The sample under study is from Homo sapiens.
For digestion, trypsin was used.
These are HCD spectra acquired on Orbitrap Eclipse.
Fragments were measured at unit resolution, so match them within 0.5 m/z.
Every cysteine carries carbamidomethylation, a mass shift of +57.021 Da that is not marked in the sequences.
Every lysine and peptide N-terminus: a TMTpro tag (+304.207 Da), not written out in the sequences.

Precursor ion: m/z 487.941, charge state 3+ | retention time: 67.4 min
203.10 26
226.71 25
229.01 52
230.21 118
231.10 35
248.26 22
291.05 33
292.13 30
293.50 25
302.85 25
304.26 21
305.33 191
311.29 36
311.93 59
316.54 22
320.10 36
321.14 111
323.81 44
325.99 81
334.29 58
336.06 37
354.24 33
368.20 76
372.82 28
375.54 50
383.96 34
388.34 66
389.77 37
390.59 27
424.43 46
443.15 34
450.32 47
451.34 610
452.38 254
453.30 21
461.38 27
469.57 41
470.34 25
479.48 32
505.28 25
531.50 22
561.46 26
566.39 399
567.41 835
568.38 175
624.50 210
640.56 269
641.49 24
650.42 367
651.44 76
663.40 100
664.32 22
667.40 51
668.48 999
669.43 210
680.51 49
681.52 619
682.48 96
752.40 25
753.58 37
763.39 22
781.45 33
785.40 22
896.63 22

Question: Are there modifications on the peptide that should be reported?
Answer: No, nothing to report.

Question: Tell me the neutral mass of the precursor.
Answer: It comes to 1460.801 Da, via (m/z − 1.00728) × 3.

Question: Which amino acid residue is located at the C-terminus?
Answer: Lysine (K).

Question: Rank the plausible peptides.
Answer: FDTIDDK
ID confidence: high
Other possibilities: none

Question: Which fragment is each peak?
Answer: a1 (424.43), y1 (451.34), y2 (566.39), b2 (567.41), b2 M+1 (568.38), a3 (640.56), b3-H2O (650.42), b3-H2O M+1 (651.44), y3-H2O (663.40), y3-H2O M+1 (664.32), b3 (668.48), b3 M+1 (669.43), y3 (681.52), y3 M+1 (682.48), b4 (781.45), b5 (896.63)

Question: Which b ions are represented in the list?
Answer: b2, b3, b4 and b5.

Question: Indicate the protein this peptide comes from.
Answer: Signal recognition particle receptor subunit alpha (SRPRA, P08240), residues 590 to 596.

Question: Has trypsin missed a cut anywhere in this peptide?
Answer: None were missed.